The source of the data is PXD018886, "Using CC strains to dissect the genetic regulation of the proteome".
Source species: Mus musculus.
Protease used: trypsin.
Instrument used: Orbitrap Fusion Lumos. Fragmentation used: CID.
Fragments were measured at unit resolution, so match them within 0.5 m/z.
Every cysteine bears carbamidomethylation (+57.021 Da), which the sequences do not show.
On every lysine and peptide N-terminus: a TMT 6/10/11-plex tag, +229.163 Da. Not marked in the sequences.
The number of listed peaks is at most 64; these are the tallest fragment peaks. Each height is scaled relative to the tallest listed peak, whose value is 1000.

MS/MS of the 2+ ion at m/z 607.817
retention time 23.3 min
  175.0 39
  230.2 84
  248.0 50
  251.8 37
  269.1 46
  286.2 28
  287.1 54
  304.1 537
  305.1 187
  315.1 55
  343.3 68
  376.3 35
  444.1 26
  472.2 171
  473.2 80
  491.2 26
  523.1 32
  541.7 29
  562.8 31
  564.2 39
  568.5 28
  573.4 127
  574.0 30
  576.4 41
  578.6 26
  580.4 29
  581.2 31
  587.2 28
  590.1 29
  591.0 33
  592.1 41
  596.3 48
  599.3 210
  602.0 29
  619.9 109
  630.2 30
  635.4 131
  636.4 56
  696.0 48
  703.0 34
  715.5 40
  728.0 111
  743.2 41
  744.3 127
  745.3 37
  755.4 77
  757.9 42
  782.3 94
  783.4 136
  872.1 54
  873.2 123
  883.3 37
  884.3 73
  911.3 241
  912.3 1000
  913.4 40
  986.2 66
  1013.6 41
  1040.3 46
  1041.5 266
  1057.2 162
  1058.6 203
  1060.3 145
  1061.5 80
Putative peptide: LEYFEER
Certainty: confident
Runners-up: n/a
Modifications: only the fixed ones; Elemental formula: C53[13C]4H84N11[15N]O17; Theoretical neutral mass: 1213.6182 Da; Intensity explained: 25%; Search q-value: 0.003; Source protein: Atypical kinase COQ8A, mitochondrial (Coq8a, Q60936); Organism: Mus musculus
Assigned peaks: y(2) 304.1 | b(5) 911.3 | b(2) 472.2 | b(3) 635.4 | b(4) 782.3 | b(1) 343.3 | b(3) isotope 636.4 | a(1) 315.1 | y(2)-NH3 287.1 | y(5) 743.2 | y(1) 175.0 | a(2) 444.1